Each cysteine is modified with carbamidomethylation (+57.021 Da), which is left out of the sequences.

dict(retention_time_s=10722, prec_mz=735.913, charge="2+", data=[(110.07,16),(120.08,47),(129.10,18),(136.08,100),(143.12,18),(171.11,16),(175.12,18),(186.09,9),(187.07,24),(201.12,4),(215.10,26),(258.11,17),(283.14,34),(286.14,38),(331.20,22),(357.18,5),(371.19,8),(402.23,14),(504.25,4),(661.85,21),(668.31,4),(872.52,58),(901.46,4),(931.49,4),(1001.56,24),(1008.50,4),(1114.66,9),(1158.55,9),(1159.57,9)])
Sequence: VDAALEPLFIAPSK
Certainty: 99%
Runners-up: none close
Formula: C69H111N15O20
Calculated monoisotopic mass: 1469.8130 Da
Intensity explained: 53%
Protein: Farnesyl diphosphate synthase (ispA, Q88QG6)
Organism: Pseudomonas putida
Residues whose order the peaks leave open: V1-D2, P7-I10, P12-K14
Peak identities:
120.08 imm(F)
129.10 y1-H2O
187.07 internal DA
215.10 b2
258.11 internal DAA
286.14 b3
331.20 y3
357.18 b4
371.19 internal DAAL
402.23 y4
872.52 y8
1001.56 y9
1114.66 y10

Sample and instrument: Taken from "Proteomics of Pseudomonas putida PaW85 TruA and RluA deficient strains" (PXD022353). The sample was obtained from Pseudomonas putida KT2440. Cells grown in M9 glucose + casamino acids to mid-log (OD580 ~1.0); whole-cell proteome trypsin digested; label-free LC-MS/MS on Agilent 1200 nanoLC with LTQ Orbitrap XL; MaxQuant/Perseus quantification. Conditions of this sample: strain: PaW85 (KT2440 isogenic); material: whole cells; genotype: rluA deletion; medium: M9 glucose + casamino acids; time: mid-log phase. Protein digestion was performed with trypsin. Mass spectrometer: LTQ Orbitrap XL.